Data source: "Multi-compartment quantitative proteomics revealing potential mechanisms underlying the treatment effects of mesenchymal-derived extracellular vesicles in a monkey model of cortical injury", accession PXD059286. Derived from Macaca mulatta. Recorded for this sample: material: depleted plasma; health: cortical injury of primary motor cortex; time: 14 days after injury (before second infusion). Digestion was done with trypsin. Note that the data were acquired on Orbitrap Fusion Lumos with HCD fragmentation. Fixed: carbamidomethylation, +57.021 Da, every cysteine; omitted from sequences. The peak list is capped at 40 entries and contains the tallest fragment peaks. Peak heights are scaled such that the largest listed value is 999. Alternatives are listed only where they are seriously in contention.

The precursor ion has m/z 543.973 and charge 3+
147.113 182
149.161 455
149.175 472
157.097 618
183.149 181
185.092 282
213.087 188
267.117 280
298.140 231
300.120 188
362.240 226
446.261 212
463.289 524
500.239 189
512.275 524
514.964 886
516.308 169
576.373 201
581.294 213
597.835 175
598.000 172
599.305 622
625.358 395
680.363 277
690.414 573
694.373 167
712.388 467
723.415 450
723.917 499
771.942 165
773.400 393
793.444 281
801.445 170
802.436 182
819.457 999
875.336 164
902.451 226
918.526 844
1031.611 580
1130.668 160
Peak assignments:
- y(1), 147.113
- y(3), 362.240
- y(4), 463.289
- y(5), 576.373
- y(6), 690.414
- y(7), 819.457
- y(8), 918.526
- y(9), 1031.611
- y(9) 2+, 516.308
- y(13) 2+, 723.415
- y(14) 2+, 771.942
- y(14) 3+, 514.964
- b(2), 185.092
- b(3), 300.120
- b(5), 500.239
- b(6), 599.305
- b(7), 712.388
- y(4)-NH3, 446.261
- y(7)-H2O, 801.445
- y(7)-NH3, 802.436
- b(6)-H2O, 581.294
- b(7)-H2O, 694.373
- b(8)-H2O, 793.444
- a(2), 157.097
- internal PN(deam), 213.087
- internal PN(deam)SIV, 512.275
- internal PN(deam)SIVI, 625.358
- y(13) 2+ iso1, 723.917
Assignment: SPN(deam)SIVIVENLTSKK
Estimated probability: 98%
Could also be: none close
Formula: C71H124N18O25
Monoisotopic mass: 1628.8985 Da
Explained intensity: 78%
Bonds covered: 12 of 14
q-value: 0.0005
Neutral mass: 1628.897 Da
Order not fixed by the main ion series: S4-I5, S13-K14